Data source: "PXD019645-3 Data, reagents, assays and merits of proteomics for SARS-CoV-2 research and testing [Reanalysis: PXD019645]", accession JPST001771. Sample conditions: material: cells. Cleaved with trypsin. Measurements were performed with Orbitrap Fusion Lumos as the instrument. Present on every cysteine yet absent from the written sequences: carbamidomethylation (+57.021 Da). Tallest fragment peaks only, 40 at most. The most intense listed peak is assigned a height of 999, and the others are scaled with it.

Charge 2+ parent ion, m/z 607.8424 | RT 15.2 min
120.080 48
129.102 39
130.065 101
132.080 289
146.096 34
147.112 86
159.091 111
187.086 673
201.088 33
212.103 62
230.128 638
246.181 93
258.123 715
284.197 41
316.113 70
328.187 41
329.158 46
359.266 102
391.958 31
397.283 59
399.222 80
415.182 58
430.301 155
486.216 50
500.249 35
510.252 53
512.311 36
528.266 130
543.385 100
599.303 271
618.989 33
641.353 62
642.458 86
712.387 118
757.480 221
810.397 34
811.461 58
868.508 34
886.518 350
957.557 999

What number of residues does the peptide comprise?
The peptide has 11 residues.

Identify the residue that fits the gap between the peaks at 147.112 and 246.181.
The spacing comes out at 99.069. That corresponds to valine (V), residue mass 99.068.

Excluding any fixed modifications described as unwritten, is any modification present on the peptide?
No modifications to list.

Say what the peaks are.
129.102 [y1-H2O]; 147.112 [y1]; 159.091 [immonium W]; 201.088 [internal AE]; 230.128 [a2]; 246.181 [y2]; 258.123 [b2]; 284.197 [internal VLA]; 316.113 [internal AED]; 328.187 [internal DVL]; 329.158 [b3]; 359.266 [y3]; 397.283 [internal VLAL]; 399.222 [internal DVLA]; 415.182 [internal AEDV]; 430.301 [y4]; 543.385 [y5]; 642.458 [y6]; 757.480 [y7]; 868.508 [y8-H2O]; 886.518 [y8]; 957.557 [y9]

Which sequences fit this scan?
AWAEDVLALVK
Confidence in the match: 99%